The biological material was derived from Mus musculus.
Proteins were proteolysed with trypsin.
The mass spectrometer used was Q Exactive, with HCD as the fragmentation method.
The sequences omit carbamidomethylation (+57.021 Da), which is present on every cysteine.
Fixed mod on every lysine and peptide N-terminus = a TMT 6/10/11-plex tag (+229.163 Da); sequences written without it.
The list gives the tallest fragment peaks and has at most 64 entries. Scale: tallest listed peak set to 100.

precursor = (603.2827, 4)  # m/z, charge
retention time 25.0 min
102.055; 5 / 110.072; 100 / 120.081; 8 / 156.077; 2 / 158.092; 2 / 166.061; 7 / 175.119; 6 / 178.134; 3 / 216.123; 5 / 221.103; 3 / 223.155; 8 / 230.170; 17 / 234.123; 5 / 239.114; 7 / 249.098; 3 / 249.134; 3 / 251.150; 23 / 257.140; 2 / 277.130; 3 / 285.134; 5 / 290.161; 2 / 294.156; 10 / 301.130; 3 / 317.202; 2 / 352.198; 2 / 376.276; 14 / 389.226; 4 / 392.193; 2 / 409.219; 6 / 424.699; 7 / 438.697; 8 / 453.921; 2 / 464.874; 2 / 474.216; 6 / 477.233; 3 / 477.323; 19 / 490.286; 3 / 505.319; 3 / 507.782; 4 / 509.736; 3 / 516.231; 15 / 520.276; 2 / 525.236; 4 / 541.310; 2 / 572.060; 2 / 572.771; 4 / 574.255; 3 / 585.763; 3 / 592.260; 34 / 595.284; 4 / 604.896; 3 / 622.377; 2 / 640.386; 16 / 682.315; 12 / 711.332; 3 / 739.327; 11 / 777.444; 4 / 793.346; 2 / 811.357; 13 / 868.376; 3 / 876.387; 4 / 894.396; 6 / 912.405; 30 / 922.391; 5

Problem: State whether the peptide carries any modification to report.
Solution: Nope.

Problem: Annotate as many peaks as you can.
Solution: {"102.06": "immonium E", "110.07": "immonium H", "120.08": "immonium F", "230.17": "whole tag", "257.14": "int. FH-28", "285.13": "int. FH", "301.13": "int. HY", "317.20": "b_1", "376.28": "y_1", "389.23": "y_4(2+)", "438.70": "b_5(2+)", "474.22": "b_6(2+)", "477.23": "b_2", "477.32": "y_2", "509.74": "b_7(2+)", "574.26": "b_8(2+)", "592.26": "b_3", "622.38": "y_3-18", "640.39": "y_3", "711.33": "a_4", "739.33": "b_4", "777.44": "y_4", "876.39": "b_5"}

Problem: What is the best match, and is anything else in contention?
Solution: SCDFHAAENNEEHYTK [99%]

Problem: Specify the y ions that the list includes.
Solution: y1, y2, y3 and y4.

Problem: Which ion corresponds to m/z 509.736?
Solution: The peak at m/z 509.736 is assigned to b_7(2+), which represents the first 7 residues (SCDFHAA), charge 2+.